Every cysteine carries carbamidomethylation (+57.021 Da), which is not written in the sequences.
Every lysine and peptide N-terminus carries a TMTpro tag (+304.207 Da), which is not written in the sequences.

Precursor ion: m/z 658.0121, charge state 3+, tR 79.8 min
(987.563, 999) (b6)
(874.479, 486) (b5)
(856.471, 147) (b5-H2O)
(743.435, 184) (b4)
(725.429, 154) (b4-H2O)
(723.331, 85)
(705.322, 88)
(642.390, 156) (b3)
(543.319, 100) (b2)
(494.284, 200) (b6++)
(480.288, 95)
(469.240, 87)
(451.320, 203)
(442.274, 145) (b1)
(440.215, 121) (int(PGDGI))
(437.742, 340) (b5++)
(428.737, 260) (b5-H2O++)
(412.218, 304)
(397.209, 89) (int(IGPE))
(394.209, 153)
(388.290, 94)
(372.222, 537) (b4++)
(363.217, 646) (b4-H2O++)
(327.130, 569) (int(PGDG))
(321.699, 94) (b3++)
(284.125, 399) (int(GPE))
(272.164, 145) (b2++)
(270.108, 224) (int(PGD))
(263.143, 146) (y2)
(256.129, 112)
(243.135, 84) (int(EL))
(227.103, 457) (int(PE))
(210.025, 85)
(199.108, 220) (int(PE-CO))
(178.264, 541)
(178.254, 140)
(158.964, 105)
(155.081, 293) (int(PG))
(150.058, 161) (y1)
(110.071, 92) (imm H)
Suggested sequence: HTVTMIPGDGIGPELM - high, 99%
Error: +0.7 ppm
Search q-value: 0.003
Protein match: Isocitrate dehydrogenase [NAD] subunit gamma 1, mitochondrial (Idh3g, P70404)
Position in protein: 55-70
Peptide ends: one end was not made by the enzyme

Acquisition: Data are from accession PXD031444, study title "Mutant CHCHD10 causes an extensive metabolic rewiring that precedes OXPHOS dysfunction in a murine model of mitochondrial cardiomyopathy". Species: Mus musculus. Sample details: material: heart. Proteolysis: trypsin. How were the spectra acquired? On Orbitrap Fusion Lumos, using HCD.